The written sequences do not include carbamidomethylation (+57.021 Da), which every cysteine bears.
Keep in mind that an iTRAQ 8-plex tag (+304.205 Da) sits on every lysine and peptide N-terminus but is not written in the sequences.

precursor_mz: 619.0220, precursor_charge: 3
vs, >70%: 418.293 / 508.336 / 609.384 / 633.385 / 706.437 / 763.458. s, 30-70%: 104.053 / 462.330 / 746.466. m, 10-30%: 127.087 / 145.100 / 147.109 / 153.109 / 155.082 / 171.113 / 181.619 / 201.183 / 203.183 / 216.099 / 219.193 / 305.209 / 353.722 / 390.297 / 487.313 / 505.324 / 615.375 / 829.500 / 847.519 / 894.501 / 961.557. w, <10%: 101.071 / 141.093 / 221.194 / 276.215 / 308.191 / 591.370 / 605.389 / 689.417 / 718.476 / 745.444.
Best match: no reliable match

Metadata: organism=Capra hircus. The sample: strain: Anhui white goat; material: ovary; itraq mix: prepubertal and pubertal ovaries. The protein sample was treated with trypsin for digestion. MS instrument: Q Exactive HF.